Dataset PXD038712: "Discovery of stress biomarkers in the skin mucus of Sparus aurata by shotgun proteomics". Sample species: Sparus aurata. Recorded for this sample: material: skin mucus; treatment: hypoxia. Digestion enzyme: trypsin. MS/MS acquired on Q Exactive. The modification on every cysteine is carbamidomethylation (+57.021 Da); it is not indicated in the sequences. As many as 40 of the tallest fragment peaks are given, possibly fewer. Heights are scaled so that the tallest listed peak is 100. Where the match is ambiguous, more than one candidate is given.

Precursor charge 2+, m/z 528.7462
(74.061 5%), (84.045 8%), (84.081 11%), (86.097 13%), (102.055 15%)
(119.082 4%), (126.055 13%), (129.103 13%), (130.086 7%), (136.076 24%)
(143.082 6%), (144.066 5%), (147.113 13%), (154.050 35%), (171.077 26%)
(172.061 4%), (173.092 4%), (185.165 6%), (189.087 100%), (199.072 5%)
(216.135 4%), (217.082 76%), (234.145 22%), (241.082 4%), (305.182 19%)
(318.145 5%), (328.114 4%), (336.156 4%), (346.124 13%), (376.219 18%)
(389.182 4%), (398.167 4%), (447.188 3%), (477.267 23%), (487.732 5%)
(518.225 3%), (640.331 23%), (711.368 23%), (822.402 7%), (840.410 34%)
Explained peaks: {"147.11": "y1 +K", "234.15": "y2 +S", "305.18": "y3 +A", "376.22": "y4 +A", "477.27": "y5 +T", "640.33": "y6 +Y", "711.37": "y7 +A", "840.41": "y8 +E", "217.08": "b2 +SE", "346.12": "b3 +E", "129.10": "y1-H2O", "130.09": "y1-NH3", "216.14": "y2-H2O", "822.40": "y8-H2O", "199.07": "b2-H2O", "328.11": "b3-H2O", "189.09": "a2", "143.08": "int AA", "173.09": "int TA", "318.15": "int AYT-H2O", "336.16": "int AYT", "74.06": "immonium T", "84.05": "immonium E-H2O", "84.08": "immonium K-NH3", "102.06": "immonium E", "136.08": "immonium Y"}
Match: SEEAYTAASK
Reliability: 0.99
Modified residues: none | Precursor mass error: +0.7 ppm | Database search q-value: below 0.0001 | Neutral mass: 1055.478 Da | Stretches of unproven order: S1-E2